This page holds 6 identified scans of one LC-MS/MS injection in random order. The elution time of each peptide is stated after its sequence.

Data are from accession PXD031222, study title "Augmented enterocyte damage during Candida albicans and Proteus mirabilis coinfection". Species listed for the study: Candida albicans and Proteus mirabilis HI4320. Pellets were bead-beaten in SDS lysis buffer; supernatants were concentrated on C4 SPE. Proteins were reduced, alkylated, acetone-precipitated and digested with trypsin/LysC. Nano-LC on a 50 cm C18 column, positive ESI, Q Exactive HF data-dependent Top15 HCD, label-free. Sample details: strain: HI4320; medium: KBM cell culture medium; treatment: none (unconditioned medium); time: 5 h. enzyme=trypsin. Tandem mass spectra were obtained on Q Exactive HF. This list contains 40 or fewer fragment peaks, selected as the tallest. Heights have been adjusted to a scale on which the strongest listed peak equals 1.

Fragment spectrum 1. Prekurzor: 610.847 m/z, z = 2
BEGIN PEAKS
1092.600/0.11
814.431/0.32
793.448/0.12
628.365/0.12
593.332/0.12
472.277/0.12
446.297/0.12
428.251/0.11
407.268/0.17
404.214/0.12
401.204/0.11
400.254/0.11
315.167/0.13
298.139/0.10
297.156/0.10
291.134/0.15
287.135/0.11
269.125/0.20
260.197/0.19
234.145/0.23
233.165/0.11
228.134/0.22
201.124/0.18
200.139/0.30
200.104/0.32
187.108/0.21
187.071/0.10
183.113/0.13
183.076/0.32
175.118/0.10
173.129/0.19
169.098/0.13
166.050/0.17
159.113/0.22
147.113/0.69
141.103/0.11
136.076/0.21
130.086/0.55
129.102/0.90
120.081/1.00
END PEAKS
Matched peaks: 147.113 y1 +K, 260.197 y2 +I, 407.268 y3 +F, 593.332 y5 +AD, 793.448 y7 +TV, 1092.600 y10 +GEL, 315.167 b3 +KGE, 428.251 b4 +L, 628.365 b6 +TV, 814.431 b8 +AD, 129.102 y1-18, 130.086 y1-17, 169.098 b2-17, 297.156 b3-18, 298.139 b3-17, 400.254 a4, 173.129 TV-28 internal, 183.113 TV-18 internal, 187.071 GE internal, 201.124 TV internal, 401.204 GELT internal, 120.081 imm F
Top hit: KGELTVADFIK
Estimated confidence: almost certain
RT: 75.7 min

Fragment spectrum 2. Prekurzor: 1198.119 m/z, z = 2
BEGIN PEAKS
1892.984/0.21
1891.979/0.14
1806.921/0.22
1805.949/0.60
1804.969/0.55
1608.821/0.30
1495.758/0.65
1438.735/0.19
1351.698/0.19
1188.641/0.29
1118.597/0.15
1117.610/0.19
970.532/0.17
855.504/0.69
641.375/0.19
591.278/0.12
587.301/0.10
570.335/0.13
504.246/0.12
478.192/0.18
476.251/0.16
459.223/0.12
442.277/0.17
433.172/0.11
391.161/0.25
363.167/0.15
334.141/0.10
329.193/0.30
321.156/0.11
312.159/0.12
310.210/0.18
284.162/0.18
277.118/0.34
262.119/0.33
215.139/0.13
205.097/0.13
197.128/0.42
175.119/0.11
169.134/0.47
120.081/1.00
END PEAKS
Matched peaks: 175.119 y1 +R, 329.193 y3 +GP, 442.277 y4 +I, 570.335 y5 +Q, 641.375 y6 +A, 855.504 y8 +TL, 970.532 y9 +D, 1117.610 y10 +F, 1188.641 y11 +A, 1351.698 y12 +Y, 1438.735 y13 +S, 1495.758 y14 +G, 1608.821 y15 +L, 1804.969 y17 +PV, 1891.979 y18 +S, 262.119 b3 +GGF, 391.161 b4 +E, 504.246 b5 +L, 591.278 b6 +S, 363.167 a4, 476.251 a5, 169.134 PV-28 internal, 197.128 PV internal, 205.097 GF internal, 215.139 TL internal, 277.118 FE internal, 284.162 SPV internal, 310.210 PVL internal, 334.141 GFE internal, 120.081 imm F, 1892.984 y18 iso1
Top hit: GGFELSPVLGSYAFDTLAQIGPR
Estimated confidence: almost certain
RT: 172.7 min

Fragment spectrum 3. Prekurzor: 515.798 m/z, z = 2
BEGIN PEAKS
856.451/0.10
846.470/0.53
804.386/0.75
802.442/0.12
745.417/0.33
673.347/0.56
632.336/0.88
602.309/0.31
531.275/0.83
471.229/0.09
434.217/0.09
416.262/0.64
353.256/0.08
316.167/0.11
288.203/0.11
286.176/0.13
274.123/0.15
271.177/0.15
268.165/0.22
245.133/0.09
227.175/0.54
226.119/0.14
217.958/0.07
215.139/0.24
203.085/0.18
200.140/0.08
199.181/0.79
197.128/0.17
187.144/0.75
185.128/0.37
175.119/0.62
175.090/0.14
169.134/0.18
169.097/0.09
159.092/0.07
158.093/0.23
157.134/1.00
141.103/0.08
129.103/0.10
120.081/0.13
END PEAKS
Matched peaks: 175.119 y1 +R, 288.203 y2 +L, 416.262 y3 +Q, 632.336 y5 +TD, 745.417 y6 +L, 846.470 y7 +T, 185.128 b2 +AL, 286.176 b3 +T, 158.093 y1-17, 271.177 y2-17, 268.165 b3-18, 157.134 a2, 187.144 LT-28 internal, 197.128 LT-18 internal, 215.139 LT internal
Top hit: ALTLTDQLR
Estimated confidence: almost certain
RT: 56.6 min

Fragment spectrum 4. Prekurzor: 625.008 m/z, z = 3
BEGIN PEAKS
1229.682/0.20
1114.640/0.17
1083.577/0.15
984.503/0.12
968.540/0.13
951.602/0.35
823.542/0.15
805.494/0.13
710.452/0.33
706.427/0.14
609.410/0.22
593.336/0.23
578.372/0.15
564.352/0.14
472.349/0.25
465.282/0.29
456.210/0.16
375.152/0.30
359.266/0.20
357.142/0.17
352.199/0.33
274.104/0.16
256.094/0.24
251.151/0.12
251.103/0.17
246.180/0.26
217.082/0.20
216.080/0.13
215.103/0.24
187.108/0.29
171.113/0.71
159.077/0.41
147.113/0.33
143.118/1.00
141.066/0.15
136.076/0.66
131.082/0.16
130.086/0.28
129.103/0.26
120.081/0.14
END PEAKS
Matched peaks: 147.113 y1 +K, 246.180 y2 +V, 359.266 y3 +L, 472.349 y4 +L, 609.410 y5 +H, 710.452 y6 +T, 823.542 y7 +L, 951.602 y9 +GA, 1229.682 y11 +DY, 171.113 b2 +VA, 129.103 y1-18, 130.086 y1-17, 143.118 a2, 131.082 TG-28 internal, 141.066 TG-18 internal, 159.077 TG internal, 187.108 DV-28 internal, 215.103 DV internal, 217.082 TD internal, 251.151 HL internal, 256.094 GTD-18 internal, 274.104 GTD internal, 352.199 LTH internal, 375.152 TGTD internal, 465.282 LTHL internal, 136.076 imm Y
Top hit: VATGTDVDYGALTHLLVK
Estimated confidence: almost certain
RT: 138.1 min

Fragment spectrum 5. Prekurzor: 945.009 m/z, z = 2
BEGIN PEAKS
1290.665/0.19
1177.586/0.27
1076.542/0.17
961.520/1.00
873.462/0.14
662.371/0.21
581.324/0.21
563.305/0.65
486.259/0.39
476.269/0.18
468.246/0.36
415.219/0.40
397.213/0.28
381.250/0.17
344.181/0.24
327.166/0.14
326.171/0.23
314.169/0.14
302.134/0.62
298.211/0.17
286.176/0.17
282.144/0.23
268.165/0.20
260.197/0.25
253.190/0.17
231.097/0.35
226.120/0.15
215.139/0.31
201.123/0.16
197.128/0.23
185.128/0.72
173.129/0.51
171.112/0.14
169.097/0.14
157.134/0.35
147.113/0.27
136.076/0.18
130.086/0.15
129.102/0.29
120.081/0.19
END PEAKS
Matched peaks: 147.113 y1 +K, 260.197 y2 +L, 476.269 y4 +SE, 563.305 y5 +S, 662.371 y6 +V, 961.520 y9 +PTT, 1076.542 y10 +D, 1177.586 y11 +T, 1290.665 y12 +I, 185.128 b2 +LA, 298.211 b3 +I, 129.102 y1-18, 130.086 y1-17, 381.250 b4-18, 581.324 b6-18, 157.134 a2, 173.129 TV-28 internal, 197.128 IT-18 internal, 201.123 TV internal, 215.139 IT internal, 231.097 TE internal, 268.165 AIT-18 internal, 286.176 AIT internal, 302.134 TEA internal, 314.169 EAI internal, 326.171 ITE-18 internal, 344.181 ITE internal, 415.219 AITE internal, 486.259 PTTVS internal
Top hit: LAITEAITDPTTVSSELK
Estimated confidence: almost certain
RT: 138.0 min

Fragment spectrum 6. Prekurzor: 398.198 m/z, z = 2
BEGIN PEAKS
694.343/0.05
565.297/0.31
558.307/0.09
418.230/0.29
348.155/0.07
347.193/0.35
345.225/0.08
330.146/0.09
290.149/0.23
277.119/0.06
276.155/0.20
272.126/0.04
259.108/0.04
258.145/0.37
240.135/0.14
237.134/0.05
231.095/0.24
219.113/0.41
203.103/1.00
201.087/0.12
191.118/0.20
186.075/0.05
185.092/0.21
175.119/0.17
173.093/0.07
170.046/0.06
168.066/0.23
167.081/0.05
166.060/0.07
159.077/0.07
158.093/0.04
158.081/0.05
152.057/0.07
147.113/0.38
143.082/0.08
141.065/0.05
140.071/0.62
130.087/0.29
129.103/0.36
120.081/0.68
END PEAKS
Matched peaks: 147.113 y1 +K, 276.155 y2 +E, 347.193 y3 +A, 418.230 y4 +A, 565.297 y5 +F, 694.343 y6 +E, 231.095 b2 +TE, 129.103 y1-18, 130.087 y1-17, 258.145 y2-18, 203.103 a2, 143.082 AA internal, 173.093 AE-28 internal, 191.118 FA-28 internal, 201.087 AE internal, 219.113 FA internal, 259.108 EF-18 internal, 272.126 AAE internal, 277.119 EF internal, 290.149 FAA internal, 330.146 EFA-18 internal, 348.155 EFA internal, 120.081 imm F
Top hit: TEFAAEK
Estimated confidence: almost certain
RT: 17.9 min